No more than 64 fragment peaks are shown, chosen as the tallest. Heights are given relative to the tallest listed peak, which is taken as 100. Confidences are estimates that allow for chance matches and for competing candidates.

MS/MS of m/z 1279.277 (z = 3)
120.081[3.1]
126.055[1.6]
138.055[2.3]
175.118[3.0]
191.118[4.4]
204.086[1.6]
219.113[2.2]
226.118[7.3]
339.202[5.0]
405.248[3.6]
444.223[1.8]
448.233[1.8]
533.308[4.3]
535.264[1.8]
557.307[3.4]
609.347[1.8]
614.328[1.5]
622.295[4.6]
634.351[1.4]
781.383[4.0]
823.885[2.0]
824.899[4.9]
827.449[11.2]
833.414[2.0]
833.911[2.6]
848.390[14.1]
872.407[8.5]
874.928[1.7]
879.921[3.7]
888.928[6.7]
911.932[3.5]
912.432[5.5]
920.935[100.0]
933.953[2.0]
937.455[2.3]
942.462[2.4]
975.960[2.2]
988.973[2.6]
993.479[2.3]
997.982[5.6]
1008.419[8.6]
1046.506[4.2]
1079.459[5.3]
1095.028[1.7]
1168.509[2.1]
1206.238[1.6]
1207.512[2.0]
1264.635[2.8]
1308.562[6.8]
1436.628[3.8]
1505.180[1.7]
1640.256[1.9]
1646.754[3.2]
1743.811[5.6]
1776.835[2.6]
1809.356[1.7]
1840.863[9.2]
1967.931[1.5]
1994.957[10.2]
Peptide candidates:
#1 AFPQLGGRPGPEGEGSLESQPPPLQTQAC(cam)PESSC(cam)LR isolated at M+1	fairly confident, 90%
Mods: carbamidomethylation on C29 and carbamidomethylation on C34
Monoisotopic mass: 3833.8101 Da
Matched intensity: 85%
Backbone bonds with an ion: 20 of 35
Source protein: Protein HEXIM1 (HEXIM1, O94992)
Protein positions: 51-86
Organism: Homo sapiens
Neutral mass: 3834.809 Da (M+1 peak)
Stretches of unproven order: A1-F2, P3-Q4, G7-R8, P9-G13, E14-S19, P23-L24, P30-E31, C34-L35
Explained peaks:
mz,ion
120.081,imm. F
175.118,y1
191.118,a2
219.113,b2
226.118,internal PQ
339.202,internal PQL
405.248,internal PPPL
444.223,b4
448.233,y3
533.308,internal PPPLQ
535.264,y4
557.307,b5
609.347,internal PQLGGR
614.328,b6
622.295,y5
634.351,internal PPPLQT
823.885,y14^2
827.449,b8
848.390,y7
872.407,y15^2
911.932,y16-18^2
912.432,y16-18^2+i
920.935,y16^2
933.953,b19^2
975.960,y17-18^2
988.973,b20-18^2
997.982,b20^2
1008.419,y8
1046.506,b21^2
1079.459,y9
1095.028,b22^2
1206.238,y34^3
1207.512,y10
1264.635,b13
1308.562,y11
1436.628,y12
1646.754,y14
1743.811,y15
1840.863,y16
1994.957,b20

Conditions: The sample analysed here came from Homo sapiens. Proteins were digested with trypsin. Fragmentation was carried out by HCD.